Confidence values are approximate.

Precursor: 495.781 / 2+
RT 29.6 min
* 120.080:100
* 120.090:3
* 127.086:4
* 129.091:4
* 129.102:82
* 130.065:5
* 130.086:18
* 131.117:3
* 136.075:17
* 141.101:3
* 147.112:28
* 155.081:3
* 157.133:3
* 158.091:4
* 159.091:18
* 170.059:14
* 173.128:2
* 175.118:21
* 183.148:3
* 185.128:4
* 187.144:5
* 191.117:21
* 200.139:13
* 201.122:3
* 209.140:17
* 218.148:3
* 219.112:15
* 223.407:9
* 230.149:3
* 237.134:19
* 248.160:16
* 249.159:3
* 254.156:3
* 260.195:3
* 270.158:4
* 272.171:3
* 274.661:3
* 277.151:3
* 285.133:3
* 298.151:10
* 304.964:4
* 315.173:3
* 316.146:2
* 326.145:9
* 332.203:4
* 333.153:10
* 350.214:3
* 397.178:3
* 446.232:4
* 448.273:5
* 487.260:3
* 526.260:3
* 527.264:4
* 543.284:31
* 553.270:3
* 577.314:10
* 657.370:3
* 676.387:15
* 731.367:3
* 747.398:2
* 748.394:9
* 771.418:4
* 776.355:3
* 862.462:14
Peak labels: y1 +K at 147.112 | y2 +T at 248.160 | y4 +SI at 448.273 | y5 +E at 577.314 | y6 +V at 676.387 | y7 +W at 862.462 | b4 at 543.284 | y1-18 at 129.102 | y1-17 at 130.086 | y2-18 at 230.149 | b2-17 at 298.151 | b4-17 at 526.260 | parent-17^2+ at 487.260 | internal-VES at 316.146 | imm. W at 159.091
Proposed peptide: KWVESITK
Est. probability: 99%
Elemental formula: C46H75N11O13; Monoisotopic mass: 989.5546 Da; Matched intensity: 40%; Bond coverage: 6 of 7; Neutral mass: 989.547 Da; Stretches of unproven order: S5-I6

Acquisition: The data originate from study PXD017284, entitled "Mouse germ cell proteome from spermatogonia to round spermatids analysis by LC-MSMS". Sample species: Mus musculus. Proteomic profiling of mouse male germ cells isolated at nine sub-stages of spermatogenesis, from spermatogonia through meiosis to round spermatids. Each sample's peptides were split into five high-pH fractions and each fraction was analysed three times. Sample conditions: material: male germ cells; fraction: fraction 4. The sample was digested using trypsin. MS instrument: Q Exactive HF | fragmentation: HCD.